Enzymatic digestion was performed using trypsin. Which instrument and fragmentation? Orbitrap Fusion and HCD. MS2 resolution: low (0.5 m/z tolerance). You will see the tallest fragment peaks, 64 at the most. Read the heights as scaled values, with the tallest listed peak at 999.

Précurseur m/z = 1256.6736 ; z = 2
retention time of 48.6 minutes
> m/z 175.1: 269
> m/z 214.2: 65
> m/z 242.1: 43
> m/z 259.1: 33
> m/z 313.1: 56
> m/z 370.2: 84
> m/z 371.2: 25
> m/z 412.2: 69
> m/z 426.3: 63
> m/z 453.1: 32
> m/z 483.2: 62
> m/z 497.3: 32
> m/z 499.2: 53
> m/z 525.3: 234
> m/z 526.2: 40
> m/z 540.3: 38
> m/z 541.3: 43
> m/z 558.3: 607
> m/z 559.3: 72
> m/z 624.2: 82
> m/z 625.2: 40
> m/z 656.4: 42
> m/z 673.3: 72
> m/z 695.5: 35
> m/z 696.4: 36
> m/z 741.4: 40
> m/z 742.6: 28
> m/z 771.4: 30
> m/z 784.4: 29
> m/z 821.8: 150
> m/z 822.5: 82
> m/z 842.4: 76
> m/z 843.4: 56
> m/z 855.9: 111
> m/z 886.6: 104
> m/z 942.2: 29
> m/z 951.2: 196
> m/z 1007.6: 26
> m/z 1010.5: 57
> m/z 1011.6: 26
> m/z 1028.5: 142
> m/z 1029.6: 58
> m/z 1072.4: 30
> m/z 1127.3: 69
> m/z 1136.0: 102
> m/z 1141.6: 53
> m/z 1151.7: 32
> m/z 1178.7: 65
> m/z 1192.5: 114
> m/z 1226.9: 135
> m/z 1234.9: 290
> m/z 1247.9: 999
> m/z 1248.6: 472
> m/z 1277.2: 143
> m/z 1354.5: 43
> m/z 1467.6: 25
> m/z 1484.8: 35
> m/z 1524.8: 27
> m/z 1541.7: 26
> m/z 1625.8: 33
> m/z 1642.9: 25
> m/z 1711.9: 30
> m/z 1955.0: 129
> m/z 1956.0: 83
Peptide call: LQQIEEETGLTIEQVKDINRR - 99%
Formula: C106H182N32O38; Share of listed intensity explained: 67%; Neutral mass: 2511.333 Da; Residues the ladder does not order: L1-Q2, G9-L10, T11-V15, I18-R20
Assigned peaks:
> m/z 175.1: 269 "y1"
> m/z 214.2: 65 "a2"
> m/z 242.1: 43 "b2"
> m/z 259.1: 33 "?"
> m/z 313.1: 56 "y2-H2O"
> m/z 370.2: 84 "b3"
> m/z 371.2: 25 "b3 isotope"
> m/z 412.2: 69 "?"
> m/z 426.3: 63 "?"
> m/z 453.1: 32 "?"
> m/z 483.2: 62 "b4"
> m/z 497.3: 32 "?"
> m/z 499.2: 53 "?"
> m/z 525.3: 234 "?"
> m/z 526.2: 40 "?"
> m/z 540.3: 38 "y4-H2O"
> m/z 541.3: 43 "y4-NH3"
> m/z 558.3: 607 "y4"
> m/z 559.3: 72 "y4 isotope"
> m/z 624.2: 82 "?"
> m/z 625.2: 40 "?"
> m/z 656.4: 42 "y5-NH3"
> m/z 673.3: 72 "y5"
> m/z 695.5: 35 "?"
> m/z 696.4: 36 "?"
> m/z 741.4: 40 "b6"
> m/z 742.6: 28 "?"
> m/z 771.4: 30 "y13^2+"
> m/z 784.4: 29 "y6-NH3"
> m/z 821.8: 150 "y14^2+"
> m/z 822.5: 82 "?"
> m/z 842.4: 76 "a7"
> m/z 843.4: 56 "?"
> m/z 855.9: 111 "?"
> m/z 886.6: 104 "y15^2+"
> m/z 942.2: 29 "y16-H2O^2+"
> m/z 951.2: 196 "y16^2+"
> m/z 1007.6: 26 "?"
> m/z 1010.5: 57 "?"
> m/z 1011.6: 26 "?"
> m/z 1028.5: 142 "b9 or y8"
> m/z 1029.6: 58 "?"
> m/z 1072.4: 30 "y18^2+"
> m/z 1127.3: 69 "?"
> m/z 1136.0: 102 "y19^2+"
> m/z 1141.6: 53 "b10"
> m/z 1151.7: 32 "?"
> m/z 1178.7: 65 "?"
> m/z 1192.5: 114 "?"
> m/z 1226.9: 135 "?"
> m/z 1234.9: 290 "?"
> m/z 1247.9: 999 "p-H2O^2+"
> m/z 1248.6: 472 "p-NH3^2+"
> m/z 1277.2: 143 "?"
> m/z 1354.5: 43 "?"
> m/z 1467.6: 25 "?"
> m/z 1484.8: 35 "?"
> m/z 1524.8: 27 "y13-NH3"
> m/z 1541.7: 26 "y13"
> m/z 1625.8: 33 "y14-NH3"
> m/z 1642.9: 25 "y14"
> m/z 1711.9: 30 "b15"
> m/z 1955.0: 129 "b17"
> m/z 1956.0: 83 "b17 isotope"